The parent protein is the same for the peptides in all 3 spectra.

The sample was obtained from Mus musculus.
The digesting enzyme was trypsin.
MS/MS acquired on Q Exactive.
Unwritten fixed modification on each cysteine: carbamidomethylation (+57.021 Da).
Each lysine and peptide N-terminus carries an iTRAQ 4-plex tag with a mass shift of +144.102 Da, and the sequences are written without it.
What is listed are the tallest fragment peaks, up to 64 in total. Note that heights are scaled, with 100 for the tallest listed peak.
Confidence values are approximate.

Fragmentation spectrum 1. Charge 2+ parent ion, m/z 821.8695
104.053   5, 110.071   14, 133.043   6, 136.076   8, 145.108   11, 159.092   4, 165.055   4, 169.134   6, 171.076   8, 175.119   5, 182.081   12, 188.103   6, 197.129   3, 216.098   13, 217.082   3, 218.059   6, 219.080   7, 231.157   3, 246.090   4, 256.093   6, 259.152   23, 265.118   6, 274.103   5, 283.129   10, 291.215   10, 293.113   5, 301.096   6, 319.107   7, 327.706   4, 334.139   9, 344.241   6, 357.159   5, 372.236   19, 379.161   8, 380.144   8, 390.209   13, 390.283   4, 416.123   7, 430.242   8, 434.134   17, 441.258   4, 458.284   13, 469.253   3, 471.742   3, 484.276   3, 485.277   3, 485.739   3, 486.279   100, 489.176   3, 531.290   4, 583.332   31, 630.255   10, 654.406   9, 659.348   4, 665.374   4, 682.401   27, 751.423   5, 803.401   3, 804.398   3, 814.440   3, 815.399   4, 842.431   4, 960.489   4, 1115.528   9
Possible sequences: {"NLNPVCGTDMNTY": "99%"}
Assigned peaks: 486.279: b3; 583.332: b4; 682.401: b5; 259.152: b1; 372.236: b2; 434.134: CGTD internal; 458.284: a3; 216.098: NT internal; 182.081: y1; 145.108: cleaved tag; 283.129: y2; 630.255: PVCGTD internal; 654.406: a5; 1115.528: b9; 379.161: y3-H2O; 136.076: Y immonium; 380.144: y3-NH3; 319.107: CGT internal; 256.093: GTD-H2O internal; 301.096: CGT-H2O internal; 265.118: y2-H2O; 218.059: CG internal; 133.043: C(cam) immonium; 188.103: NT-CO internal; 344.241: a2; 169.134: PV-CO internal; 357.159: PVC internal; 104.053: M immonium; 274.103: GTD internal; 842.431: b6; 665.374: b5-NH3; 246.090: MN internal; 814.440: a6; 197.129: PV internal; 469.253: b3-NH3; 231.157: a1; 217.082: TD internal

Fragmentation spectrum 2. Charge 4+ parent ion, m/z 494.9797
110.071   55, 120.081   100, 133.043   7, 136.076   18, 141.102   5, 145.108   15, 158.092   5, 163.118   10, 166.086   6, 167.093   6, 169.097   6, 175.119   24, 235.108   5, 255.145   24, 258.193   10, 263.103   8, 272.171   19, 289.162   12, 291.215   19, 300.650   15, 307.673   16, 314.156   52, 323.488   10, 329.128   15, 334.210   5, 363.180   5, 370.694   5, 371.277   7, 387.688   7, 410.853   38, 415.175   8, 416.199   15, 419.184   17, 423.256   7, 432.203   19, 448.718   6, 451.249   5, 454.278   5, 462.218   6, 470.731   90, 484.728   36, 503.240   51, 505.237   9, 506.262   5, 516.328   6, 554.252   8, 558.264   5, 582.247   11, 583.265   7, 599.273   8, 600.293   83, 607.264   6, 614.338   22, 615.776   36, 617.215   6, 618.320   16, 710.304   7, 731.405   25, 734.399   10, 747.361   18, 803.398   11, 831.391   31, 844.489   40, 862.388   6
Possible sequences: {"RTPDCGHFDFPACPR": "99%"}
Assigned peaks: 120.081: F immonium; 600.293: y5; 110.071: H immonium; 503.240: y4; 410.853: b9+++; 615.776: b9++; 484.728: b7++; 831.391: b6; 255.145: y2-NH3; 175.119: y1; 614.338: b4; 272.171: y2; 432.203: y3; 747.361: y6; 307.673: b4++; 300.650: y5++; 145.108: cleaved tag; 329.128: PAC internal; 416.199: b6++; 803.398: a6; 323.488: b7+++; 505.237: y8++; 415.175: y3-NH3; 263.103: FD internal; 133.043: C(cam) immonium; 387.688: b5++; 583.265: y5-NH3; 862.388: y7; 607.264: b9-NH3++; 169.097: PA internal; 141.102: PA-CO internal; 235.108: FD-CO internal; 158.092: y1-NH3; 558.264: b8++

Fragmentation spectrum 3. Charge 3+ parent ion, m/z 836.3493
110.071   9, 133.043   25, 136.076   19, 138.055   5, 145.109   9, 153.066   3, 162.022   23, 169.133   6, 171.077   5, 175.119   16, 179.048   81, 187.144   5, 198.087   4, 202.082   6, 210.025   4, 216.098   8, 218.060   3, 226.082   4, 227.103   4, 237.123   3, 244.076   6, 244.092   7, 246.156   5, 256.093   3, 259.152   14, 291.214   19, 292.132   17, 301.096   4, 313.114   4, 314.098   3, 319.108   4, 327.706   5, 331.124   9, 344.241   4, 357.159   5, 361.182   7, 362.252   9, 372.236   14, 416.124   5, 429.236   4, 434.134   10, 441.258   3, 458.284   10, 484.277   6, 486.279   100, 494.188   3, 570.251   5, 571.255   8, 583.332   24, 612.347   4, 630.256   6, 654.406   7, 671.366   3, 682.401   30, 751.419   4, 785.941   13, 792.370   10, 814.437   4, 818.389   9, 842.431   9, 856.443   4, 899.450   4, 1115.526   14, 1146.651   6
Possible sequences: {"NLNPVCGTDMNTYSNECTLC": "99%"}
Assigned peaks: 486.279: b3; 179.048: y1; 682.401: b5; 133.043: C(cam) immonium; 583.332: b4; 136.076: Y immonium; 292.132: y2; 372.236: b2; 259.152: b1; 1115.526: b9; 458.284: a3; 434.134: CGTD internal; 331.124: SNE internal; 145.109: cleaved tag; 842.431: b6; 216.098: NT internal; 654.406: a5; 244.092: NE internal; 202.082: SN internal; 630.256: PVCGTD internal; 357.159: PVC internal; 319.108: CGT internal; 814.437: a6; 226.082: NE-H2O internal; 301.096: CGT-H2O internal; 344.241: a2; 899.450: b7; 198.087: NT-H2O internal; 313.114: SNE-H2O internal; 218.060: CG internal; 494.188: YSNE internal

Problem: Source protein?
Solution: Serine protease inhibitor Kazal-type 2 (Spink2, Q8BMY7).

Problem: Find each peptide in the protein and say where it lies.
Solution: RTPDCGHFDFPACPR (34-48), NLNPVCGTDMNTY (49-61), NLNPVCGTDMNTYSNECTLC (49-68).

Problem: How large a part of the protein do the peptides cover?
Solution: 35 of 86 residues, which is 41%.